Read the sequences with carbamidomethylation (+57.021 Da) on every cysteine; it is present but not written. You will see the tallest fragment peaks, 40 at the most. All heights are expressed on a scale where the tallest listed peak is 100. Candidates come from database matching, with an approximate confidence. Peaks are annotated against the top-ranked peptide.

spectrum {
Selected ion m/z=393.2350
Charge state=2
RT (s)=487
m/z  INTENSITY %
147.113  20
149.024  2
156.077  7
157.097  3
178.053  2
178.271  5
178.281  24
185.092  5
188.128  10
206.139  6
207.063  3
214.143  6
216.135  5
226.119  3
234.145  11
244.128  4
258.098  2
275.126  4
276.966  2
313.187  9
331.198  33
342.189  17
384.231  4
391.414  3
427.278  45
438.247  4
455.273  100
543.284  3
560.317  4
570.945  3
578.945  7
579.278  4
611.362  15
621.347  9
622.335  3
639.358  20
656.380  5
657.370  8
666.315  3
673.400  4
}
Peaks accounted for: 147.113 = y1 +K | 234.145 = y2 +S | 331.198 = y3 +P | 342.189 = b3 +RQG | 455.273 = b4 +I | 639.358 = b6 +PS | 216.135 = y2-H2O | 313.187 = y3-H2O | 438.247 = b4-NH3 | 621.347 = b6-H2O | 622.335 = b6-NH3 | 427.278 = a4 | 611.362 = a6 | 384.231 = precursor-H2O++ | 157.097 = internal-PS-CO | 185.092 = internal-PS
Match: RQGIPSK
Confidence in the match: more likely than not, 80%
Other contenders: -
Precursor neutral mass: 784.455 Da

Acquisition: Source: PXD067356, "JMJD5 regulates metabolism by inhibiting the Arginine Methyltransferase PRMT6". Organisms in this study: Homo sapiens and Mus musculus. Digested with trypsin. Spectra were acquired by HCD fragmentation; the instrument was Orbitrap Fusion Lumos.